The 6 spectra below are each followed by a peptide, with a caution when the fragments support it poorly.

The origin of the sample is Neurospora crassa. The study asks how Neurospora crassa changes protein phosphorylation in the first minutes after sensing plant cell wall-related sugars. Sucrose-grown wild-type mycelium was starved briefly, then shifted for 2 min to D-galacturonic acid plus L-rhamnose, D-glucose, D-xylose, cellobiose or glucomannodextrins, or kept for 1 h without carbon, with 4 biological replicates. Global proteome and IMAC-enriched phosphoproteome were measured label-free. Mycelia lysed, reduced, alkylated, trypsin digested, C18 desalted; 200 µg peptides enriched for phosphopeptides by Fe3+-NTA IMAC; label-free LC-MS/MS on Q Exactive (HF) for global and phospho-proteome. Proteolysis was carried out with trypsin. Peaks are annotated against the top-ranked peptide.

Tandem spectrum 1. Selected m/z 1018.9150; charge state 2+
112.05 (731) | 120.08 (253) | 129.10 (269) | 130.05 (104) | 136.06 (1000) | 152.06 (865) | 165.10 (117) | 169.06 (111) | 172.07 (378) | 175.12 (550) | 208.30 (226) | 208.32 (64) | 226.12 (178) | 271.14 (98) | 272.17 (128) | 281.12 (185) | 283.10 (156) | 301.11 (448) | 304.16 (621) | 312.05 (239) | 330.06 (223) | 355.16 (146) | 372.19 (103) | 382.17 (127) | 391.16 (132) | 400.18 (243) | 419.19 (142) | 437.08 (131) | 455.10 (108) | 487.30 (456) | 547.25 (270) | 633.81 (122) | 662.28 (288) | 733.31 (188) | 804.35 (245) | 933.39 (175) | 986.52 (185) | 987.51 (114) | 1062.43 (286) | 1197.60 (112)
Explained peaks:
- 120.08: imm. F
- 175.12: y1
- 391.16: b3
- 487.30: y4
- 986.52: y9-H3PO4
- 1197.60: y11-H3PO4
Assignment: FQDPS(+79.97)SPNPSTMT(+79.97)PSKR (35%); else FQDPSS(+79.97)PNPSTMT(+79.97)PSKR (30%); else FQDPS(+79.97)SPNPS(+79.97)TMTPSKR (5%); else FQDPSS(+79.97)PNPS(+79.97)TMTPSKR (5%)

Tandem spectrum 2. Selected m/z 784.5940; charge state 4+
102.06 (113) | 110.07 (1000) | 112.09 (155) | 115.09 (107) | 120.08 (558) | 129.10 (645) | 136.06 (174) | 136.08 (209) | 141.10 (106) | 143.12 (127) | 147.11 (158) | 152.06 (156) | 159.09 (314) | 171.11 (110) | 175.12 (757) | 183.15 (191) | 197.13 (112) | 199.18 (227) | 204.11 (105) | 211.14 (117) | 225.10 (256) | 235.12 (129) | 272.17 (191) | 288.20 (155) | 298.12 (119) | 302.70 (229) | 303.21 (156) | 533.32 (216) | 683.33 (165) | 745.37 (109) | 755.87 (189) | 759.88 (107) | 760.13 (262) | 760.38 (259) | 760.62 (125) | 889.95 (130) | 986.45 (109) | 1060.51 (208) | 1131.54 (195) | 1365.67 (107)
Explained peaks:
- 102.06: imm. E
- 110.07: imm. H
- 112.09: imm. R-NH3
- 159.09: imm. W
- 175.12: y1
- 298.12: b2-NH3
- 303.21: y2
- 683.33: y12^2
- 986.45: y8-NH3
- 1060.51: y9
- 1131.54: y10
- 1365.67: y12
Assignment: WQHS(+79.97)PDGM(+15.99)VHSPTLTPHAGAQEEENKR (25%); else WQHSPDGM(+15.99)VHS(+79.97)PTLTPHAGAQEEENKR (20%); else WQHSPDGM(+15.99)VHSPTLT(+79.97)PHAGAQEEENKR (10%)

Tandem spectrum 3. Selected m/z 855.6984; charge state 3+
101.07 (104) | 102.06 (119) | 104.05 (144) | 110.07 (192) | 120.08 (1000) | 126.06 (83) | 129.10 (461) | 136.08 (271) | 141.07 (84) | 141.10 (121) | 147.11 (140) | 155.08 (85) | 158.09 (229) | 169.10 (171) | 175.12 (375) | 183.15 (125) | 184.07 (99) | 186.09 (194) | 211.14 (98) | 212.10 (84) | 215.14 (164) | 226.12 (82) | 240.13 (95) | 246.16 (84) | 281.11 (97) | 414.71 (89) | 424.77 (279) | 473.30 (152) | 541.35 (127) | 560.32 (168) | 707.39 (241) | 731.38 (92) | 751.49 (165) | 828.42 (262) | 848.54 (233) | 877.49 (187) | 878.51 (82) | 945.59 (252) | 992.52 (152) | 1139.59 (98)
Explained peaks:
- 101.07: imm. Q
- 102.06: imm. E
- 120.08: imm. F
- 158.09: a2
- 175.12: y1
- 186.09: b2
- 246.16: y2
- 560.32: y5
- 707.39: y6
- 877.49: y8
- 992.52: y9
- 1139.59: y10
Assignment: NAEDDVAADDTQT(+79.97)FDGLFSNLAR (50%); else NAEDDVAADDT(+79.97)QTFDGLFSNLAR (40%)
From protein: Uncharacterized protein (NCU09362, Q7SCJ2)

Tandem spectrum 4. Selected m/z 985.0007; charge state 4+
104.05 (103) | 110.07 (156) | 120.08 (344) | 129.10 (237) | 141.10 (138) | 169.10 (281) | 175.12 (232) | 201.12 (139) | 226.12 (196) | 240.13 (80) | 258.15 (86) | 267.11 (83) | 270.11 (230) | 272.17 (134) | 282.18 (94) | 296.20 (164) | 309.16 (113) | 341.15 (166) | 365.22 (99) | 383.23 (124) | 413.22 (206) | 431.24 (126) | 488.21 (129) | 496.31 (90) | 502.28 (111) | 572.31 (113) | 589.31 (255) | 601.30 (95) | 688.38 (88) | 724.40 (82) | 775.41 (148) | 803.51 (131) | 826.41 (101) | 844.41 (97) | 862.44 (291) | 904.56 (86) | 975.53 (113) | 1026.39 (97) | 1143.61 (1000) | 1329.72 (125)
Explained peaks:
- 104.05: imm. M
- 120.08: imm. F
- 141.10: PA-CO internal
- 169.10: PA internal
- 175.12: y1
- 201.12: b2
- 240.13: GLS-H2O internal
- 258.15: GLS internal
- 270.11: PGD internal
- 282.18: PAI internal
- 296.20: b3-H2O
- 341.15: PGDA internal
- 383.23: VSVP internal
- 431.24: y4
- 496.31: b5-H3PO4
- 502.28: y5
- 572.31: y12^2
- 589.31: y6
- 601.30: PGDAFL internal
- 688.38: y7
- 775.41: y8
- 803.51: b8-H3PO4
- 844.41: y9-H2O
- 862.44: y9
- 904.56: b9-H3PO4
- 975.53: y10
- 1143.61: y12
- 1329.72: y14
Assignment: LSILS(+79.97)PPLTTSMDGLSASPGDAFLGVSVPAISSVSAGQAR (70%); else LSILSPPLTTSMDGLSAS(+79.97)PGDAFLGVSVPAISSVSAGQAR (10%)

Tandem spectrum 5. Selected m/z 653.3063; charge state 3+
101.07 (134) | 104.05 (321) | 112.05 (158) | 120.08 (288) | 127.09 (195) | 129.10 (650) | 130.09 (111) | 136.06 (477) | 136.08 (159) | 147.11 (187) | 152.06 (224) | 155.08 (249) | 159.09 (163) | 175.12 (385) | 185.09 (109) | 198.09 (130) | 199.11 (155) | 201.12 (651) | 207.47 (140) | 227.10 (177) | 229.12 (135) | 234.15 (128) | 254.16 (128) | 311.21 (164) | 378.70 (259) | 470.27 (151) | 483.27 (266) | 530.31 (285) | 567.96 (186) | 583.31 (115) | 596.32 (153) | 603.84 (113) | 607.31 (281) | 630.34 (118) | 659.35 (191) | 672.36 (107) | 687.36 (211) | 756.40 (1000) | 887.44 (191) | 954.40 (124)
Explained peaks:
- 101.07: imm. Q
- 104.05: imm. M
- 136.08: imm. Y
- 175.12: y1
- 199.11: b2
- 378.70: y6^2
- 530.31: y4
- 659.35: y5
- 756.40: y6
- 887.44: y7
- 954.40: b9-H2O
Assignment: TPSLTGY(+79.97)ATVMPEVQQR (30%); else TPS(+79.97)LTGYATVMPEVQQR (25%); else TPSLT(+79.97)GYATVMPEVQQR (15%); else TPSLTGYAT(+79.97)VMPEVQQR (10%)
From protein: Uncharacterized protein (NCU02272, Q7S594)

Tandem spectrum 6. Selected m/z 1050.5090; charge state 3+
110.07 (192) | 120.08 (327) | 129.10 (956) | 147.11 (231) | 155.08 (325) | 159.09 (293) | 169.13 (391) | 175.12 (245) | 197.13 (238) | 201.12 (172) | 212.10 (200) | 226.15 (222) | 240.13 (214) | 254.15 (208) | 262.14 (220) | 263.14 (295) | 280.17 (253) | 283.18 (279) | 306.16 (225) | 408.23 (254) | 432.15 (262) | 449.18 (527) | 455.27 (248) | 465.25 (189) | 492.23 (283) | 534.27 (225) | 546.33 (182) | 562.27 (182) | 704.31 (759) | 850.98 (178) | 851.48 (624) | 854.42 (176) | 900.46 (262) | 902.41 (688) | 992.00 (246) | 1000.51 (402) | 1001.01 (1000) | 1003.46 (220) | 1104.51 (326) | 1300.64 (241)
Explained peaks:
- 120.08: imm. F
- 129.10: y1-H2O
- 147.11: y1
- 159.09: imm. W
- 212.10: GPG internal
- 262.14: y2
- 306.16: a2
- 449.18: b3
- 492.23: y4
- 534.27: a4
- 562.27: b4
- 704.31: y6
- 854.42: y17-H3PO4^2
- 902.41: y8
- 1003.46: y9
- 1104.51: y10
- 1300.64: y12
Assignment: WFDIISNVAGALGPGVAT(+79.97)PVTTPTPDTEDK (85%)
Formula: C138H214N33O49P
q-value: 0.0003
From protein: PH domain-containing protein (NCU03886, Q7RZE1)